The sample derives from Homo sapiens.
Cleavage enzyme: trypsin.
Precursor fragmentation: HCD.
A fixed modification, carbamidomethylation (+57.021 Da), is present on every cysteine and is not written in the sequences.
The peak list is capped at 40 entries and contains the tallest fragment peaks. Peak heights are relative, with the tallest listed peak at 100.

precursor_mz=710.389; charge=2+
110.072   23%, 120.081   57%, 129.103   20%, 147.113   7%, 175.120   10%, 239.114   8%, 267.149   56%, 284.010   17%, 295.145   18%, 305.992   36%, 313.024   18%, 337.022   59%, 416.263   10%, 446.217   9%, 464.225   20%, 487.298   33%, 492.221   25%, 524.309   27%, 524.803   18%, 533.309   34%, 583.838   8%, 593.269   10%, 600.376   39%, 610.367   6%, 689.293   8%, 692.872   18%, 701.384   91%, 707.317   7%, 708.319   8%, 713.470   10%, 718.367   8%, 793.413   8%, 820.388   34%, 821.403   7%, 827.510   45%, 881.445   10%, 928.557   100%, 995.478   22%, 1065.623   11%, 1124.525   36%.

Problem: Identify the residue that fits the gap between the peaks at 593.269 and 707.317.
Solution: Gap 114.048: asparagine (N), residue mass 114.043.

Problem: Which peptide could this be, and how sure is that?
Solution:
- [Gln->pyro-Glu]-QAATHTNIIALQR | very strong, 99%

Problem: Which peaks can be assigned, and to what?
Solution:
928.557 → y8
701.384 → precursor-H2O(2+)
827.510 → y7
600.376 → y5
533.309 → y9(2+)
820.388 → b8
487.298 → y4
524.309 → y9-H2O(2+)
492.221 → b5
110.072 → imm(H)
464.225 → a5
524.803 → y9-NH3(2+)
1065.623 → y9
593.269 → b6
175.120 → y1
713.470 → y6
416.263 → y3
239.114 → internal TH
689.293 → b7-H2O
583.838 → y10(2+)
707.317 → b7

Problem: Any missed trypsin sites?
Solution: No, none.

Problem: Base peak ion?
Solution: Ion y8 is the peak at m/z 928.557: the last 8 residues (TNIIALQR), charge 1+.

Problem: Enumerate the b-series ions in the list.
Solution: b5, b6, b7 and b8.

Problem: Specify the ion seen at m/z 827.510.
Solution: m/z 827.510 is labelled y7, which refers to the last 7 residues (NIIALQR), charge 1+.